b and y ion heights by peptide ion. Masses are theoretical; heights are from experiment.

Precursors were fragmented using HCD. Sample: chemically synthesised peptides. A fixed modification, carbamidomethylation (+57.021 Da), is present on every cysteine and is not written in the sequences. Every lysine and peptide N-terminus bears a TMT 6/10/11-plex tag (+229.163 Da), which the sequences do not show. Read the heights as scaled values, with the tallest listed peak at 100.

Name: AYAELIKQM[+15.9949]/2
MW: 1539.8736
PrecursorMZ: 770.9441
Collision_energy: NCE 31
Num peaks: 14
301.207 51 b1
464.271 41 b2
535.308 26 b3
624.392 95 b7(2+)
651.370 25 y3
664.350 66 b4
688.421 100 b8(2+)
764.454 14 y4
777.434 87 b5
877.538 11 y5
890.518 72 b6
1006.580 10 y6
1077.618 13 y7
1240.681 19 y8

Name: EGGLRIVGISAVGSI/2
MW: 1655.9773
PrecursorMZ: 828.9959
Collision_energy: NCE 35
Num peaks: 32
132.102 12 y1
219.134 18 y2
276.155 7 y3
359.213 14 b1
375.224 5 y4
416.234 3 b2
446.261 1 y5
473.256 3 b3
477.800 5 b7(2+)
506.311 6 b8(2+)
533.293 2 y6
562.853 12 b9(2+)
586.340 3 b4
592.872 2 y12(2+)
606.369 42 b10(2+)
641.888 100 b11(2+)
691.422 77 b12(2+)
719.933 63 b13(2+)
742.441 4 b5
763.449 42 b14(2+)
802.467 1 y9
855.525 2 b6
954.593 3 b7
1011.615 3 b8
1071.652 1 y11
1124.699 6 b9
1211.731 4 b10
1241.758 1 y13
1282.768 11 b11
1298.779 8 y14
1381.836 3 b12
1438.858 3 b13

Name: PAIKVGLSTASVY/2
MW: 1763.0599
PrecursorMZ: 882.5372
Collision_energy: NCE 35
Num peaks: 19
182.081 6 y1
281.150 4 y2
327.223 1 b1
398.260 21 b2
511.344 17 b3
512.850 27 b6(2+)
569.392 34 b7(2+)
612.908 45 b8(2+)
663.431 60 b9(2+)
698.950 74 b10(2+)
742.466 100 b11(2+)
792.000 10 b12(2+)
868.602 10 b4
967.670 6 b5
1024.692 4 b6
1137.776 3 b7
1224.808 2 b8
1253.730 2 y10
1325.856 1 b9

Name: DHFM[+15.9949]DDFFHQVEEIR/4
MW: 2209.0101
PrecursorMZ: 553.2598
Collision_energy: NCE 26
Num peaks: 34
175.119 18 y1
241.632 11 b2(2+)
288.203 66 y2
315.166 24 b3(2+)
345.197 8 b1
387.211 10 y6(2+)
388.684 23 b4(2+)
417.246 13 y3
446.197 10 b5(2+)
455.741 27 y7(2+)
479.875 38 b9(3+)
482.256 79 b2
503.711 45 b6(2+)
522.561 100 b10(3+)
529.275 7 y8(2+)
546.288 49 y4
555.584 30 b11(3+)
576.928 31 y13(3+)
577.245 79 b7(2+)
598.598 27 b12(3+)
602.809 15 y9(2+)
629.324 6 b3
641.612 39 b13(3+)
645.357 87 y5
650.779 23 b8(2+)
660.323 7 y10(2+)
717.836 38 y11(2+)
719.308 31 b9(2+)
773.415 55 y6
791.354 41 y12(2+)
832.872 4 b11(2+)
864.888 4 y13(2+)
910.474 6 y7
1300.551 11 b8

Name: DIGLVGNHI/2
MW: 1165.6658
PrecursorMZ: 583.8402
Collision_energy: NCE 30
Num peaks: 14
269.161 49 y2
345.197 8 b1
383.204 6 y3
440.225 13 y4
458.281 4 b2
515.303 7 b3
518.293 100 b8(2+)
539.294 6 y5
628.387 23 b4
709.399 2 y7
727.455 19 b5
784.477 11 b6
822.483 2 y8
898.520 46 b7